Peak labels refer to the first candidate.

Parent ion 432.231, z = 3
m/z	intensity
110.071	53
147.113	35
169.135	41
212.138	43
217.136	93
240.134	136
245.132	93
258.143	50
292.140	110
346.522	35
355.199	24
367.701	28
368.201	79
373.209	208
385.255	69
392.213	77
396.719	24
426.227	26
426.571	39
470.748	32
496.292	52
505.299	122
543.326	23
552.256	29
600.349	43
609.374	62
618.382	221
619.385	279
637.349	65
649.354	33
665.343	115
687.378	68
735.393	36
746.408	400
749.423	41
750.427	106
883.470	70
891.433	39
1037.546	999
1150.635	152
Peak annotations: y1 at 147.11, y3 at 373.21, y5 at 649.35, y6 at 746.41, y7 at 883.47, y8^2+ at 470.75, y9 at 1037.55, y9^3+ at 346.52, y10 at 1150.64, b3 at 258.14, b4 at 355.20, b3-H2O at 240.13, p-H2O^3+ at 426.23, PGH internal at 292.14, PGHPY internal at 552.26, PGHPYL internal at 665.34, H immonium at 110.07
Match: GSIPGHPYLPEK (very strong, 99%)
Chemical formula: C60H91N15O17; Monoisotopic mass: 1293.6717 Da; Share of listed intensity explained: 59%; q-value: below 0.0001; Observed mass: 1293.671 Da; Residues whose order the peaks leave open: G1-S2, Y8-L9, P10-E11

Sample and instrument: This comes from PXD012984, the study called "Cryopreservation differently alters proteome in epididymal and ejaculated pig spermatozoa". Sample source (organism): Sus scrofa domesticus. Experimental condition: material: spermatozoa. The digestion used trypsin. The peptides were measured on TripleTOF 5600.